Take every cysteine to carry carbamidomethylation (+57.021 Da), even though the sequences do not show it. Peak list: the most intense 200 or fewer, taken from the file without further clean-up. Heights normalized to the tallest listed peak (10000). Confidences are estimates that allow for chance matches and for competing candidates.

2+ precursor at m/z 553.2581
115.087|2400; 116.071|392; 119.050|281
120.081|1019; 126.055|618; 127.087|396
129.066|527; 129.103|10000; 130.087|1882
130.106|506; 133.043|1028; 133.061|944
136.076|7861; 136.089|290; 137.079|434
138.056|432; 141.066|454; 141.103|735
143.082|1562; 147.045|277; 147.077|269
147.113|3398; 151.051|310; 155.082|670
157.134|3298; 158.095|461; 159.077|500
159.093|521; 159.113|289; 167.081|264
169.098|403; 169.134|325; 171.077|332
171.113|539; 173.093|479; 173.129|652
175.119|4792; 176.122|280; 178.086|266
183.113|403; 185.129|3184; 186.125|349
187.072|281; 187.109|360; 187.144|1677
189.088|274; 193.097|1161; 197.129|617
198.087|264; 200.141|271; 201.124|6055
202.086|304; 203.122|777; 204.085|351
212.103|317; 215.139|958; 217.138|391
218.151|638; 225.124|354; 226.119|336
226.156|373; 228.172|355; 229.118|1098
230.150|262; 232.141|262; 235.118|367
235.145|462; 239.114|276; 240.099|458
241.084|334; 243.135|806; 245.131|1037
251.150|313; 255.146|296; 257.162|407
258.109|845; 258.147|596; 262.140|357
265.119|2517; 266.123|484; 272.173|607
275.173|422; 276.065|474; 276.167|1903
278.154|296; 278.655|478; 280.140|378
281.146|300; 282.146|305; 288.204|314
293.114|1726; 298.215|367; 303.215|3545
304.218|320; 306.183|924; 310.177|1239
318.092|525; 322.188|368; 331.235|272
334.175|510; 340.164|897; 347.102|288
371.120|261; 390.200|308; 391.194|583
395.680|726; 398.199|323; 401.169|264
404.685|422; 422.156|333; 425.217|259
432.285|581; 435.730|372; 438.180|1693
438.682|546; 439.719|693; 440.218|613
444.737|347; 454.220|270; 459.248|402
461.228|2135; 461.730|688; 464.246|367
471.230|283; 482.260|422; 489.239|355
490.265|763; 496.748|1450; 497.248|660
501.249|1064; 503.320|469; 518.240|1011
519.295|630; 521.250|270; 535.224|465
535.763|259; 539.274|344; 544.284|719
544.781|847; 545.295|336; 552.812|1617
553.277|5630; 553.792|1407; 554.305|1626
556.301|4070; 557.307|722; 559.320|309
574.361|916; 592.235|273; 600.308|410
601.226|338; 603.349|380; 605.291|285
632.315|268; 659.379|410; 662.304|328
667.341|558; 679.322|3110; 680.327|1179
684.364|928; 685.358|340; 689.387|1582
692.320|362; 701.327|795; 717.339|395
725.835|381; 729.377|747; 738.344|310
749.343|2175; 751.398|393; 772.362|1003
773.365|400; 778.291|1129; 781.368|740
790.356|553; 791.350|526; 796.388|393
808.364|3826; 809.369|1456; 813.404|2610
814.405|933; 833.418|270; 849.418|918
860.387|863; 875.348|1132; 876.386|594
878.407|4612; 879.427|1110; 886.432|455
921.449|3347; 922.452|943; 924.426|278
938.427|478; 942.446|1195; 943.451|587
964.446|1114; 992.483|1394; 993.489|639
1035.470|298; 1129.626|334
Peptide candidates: {"YEEQPHFR": 0.99}
Chemical formula: C50H68N14O15
Theoretical neutral mass: 1104.4989 Da
Explained intensity: 18%
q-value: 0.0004
Stretches of unproven order: none
Fragment assignments: 120.081 imm(F) | 136.076 imm(Y) | 137.079 imm(Y) M+1 | 158.095 y1-NH3 | 175.119 y1 | 176.122 y1 M+1 | 265.119 a2 | 266.123 a2 M+1 | 278.655 y4²⁺ | 293.114 b2 | 322.188 y2 | 398.199 y6-H2O²⁺ | 422.156 b3 | 459.248 y3 | 539.274 y4-NH3 | 556.301 y4 | 557.307 y4 M+1 | 684.364 y5 | 813.404 y6 | 814.405 y6 M+1 | 942.446 y7 | 943.451 y7 M+1
Apparently also in the isolation window: DIEGSDVDTR, charge 2, m/z 553.75; its peaks: 229.118 b2 | 276.167 y2 | 391.194 y3 | 490.265 y4 | 605.291 y5 | 692.320 y6 | 749.343 y7

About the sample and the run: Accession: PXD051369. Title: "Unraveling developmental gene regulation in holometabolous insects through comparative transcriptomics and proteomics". Sampled organism(s): Bombyx mori. The sample: material: whole animal; time: pupa, day 3 post-pupation; stage: pupa. Proteins were proteolysed with trypsin. The peptide ions were fragmented by HCD; the mass spectrometer was Orbitrap Exploris 480.